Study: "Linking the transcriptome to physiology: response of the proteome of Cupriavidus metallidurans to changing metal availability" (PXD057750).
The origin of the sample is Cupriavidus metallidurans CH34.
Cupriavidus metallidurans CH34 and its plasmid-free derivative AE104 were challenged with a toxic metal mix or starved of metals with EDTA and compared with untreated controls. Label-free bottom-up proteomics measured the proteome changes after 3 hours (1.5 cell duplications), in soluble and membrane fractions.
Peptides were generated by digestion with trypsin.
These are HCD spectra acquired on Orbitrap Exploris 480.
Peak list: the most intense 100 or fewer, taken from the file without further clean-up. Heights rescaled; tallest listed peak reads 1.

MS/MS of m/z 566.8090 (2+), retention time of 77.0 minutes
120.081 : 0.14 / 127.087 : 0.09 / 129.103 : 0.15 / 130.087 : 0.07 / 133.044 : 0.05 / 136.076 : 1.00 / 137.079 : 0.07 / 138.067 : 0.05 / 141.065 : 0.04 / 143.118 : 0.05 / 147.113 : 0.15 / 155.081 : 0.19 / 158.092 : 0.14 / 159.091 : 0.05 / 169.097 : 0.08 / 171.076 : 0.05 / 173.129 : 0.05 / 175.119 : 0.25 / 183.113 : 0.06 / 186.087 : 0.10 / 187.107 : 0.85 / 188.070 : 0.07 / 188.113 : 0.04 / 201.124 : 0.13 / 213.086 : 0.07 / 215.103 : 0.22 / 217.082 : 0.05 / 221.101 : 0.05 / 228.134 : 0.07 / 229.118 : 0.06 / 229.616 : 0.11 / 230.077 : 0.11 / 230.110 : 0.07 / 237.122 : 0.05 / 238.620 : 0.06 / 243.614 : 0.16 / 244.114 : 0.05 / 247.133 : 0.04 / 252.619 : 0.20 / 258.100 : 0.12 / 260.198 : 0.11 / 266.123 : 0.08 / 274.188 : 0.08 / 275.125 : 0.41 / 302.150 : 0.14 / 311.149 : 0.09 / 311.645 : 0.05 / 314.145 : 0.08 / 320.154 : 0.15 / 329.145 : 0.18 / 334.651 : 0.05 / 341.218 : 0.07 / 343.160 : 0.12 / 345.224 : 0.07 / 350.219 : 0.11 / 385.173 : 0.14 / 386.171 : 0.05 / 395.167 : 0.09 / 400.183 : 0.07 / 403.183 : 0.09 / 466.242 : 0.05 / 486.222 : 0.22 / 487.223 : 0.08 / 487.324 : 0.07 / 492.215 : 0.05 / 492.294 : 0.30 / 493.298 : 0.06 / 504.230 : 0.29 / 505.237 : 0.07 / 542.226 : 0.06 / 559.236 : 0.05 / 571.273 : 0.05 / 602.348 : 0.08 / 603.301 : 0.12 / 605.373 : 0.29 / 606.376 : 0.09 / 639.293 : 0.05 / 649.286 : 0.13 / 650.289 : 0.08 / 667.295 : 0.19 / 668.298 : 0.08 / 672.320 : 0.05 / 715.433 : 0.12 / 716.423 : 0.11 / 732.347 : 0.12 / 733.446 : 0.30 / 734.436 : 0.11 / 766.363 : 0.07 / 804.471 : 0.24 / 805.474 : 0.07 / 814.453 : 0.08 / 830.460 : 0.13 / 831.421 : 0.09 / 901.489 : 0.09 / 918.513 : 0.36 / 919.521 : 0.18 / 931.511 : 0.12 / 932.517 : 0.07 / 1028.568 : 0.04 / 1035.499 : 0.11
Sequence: DVNAQIFAVR
Estimated probability: 99%
PTMs: none | Chemical formula: C50H81N15O15 | Theoretical neutral mass: 1131.6037 Da | Matched intensity: 33% | Protein match: Short-chain dehydrogenase (Rmet_3902, Q1LGF6) | Residues: 287-296 | Neutral mass: 1131.603 Da
Fragment annotation: imm F (120.081) | y1-NH3 (158.092) | y1 (175.119) | a2 (187.107) | a2 isotope (188.113) | b2 (215.103) | y2 (274.188) | NAQ internal (314.145) | b3 (329.145) | y3 (345.224) | b4 (400.183) | y4 (492.294) | y4 isotope (493.298) | y5 (605.373) | y5 isotope (606.376) | y6 (733.446) | y7 (804.471) | y7 isotope (805.474) | y8-NH3 (901.489) | y8 (918.513) | y8 isotope (919.521)
Another precursor seems to contribute: HHQTYVTNLNNLIK [z=3] - y1 (147.113) | y2 (260.198) | b2 (275.125) | b3 (403.183) | y4 (487.324) | b4 (504.230) | b5 (667.295) | b6 (766.363)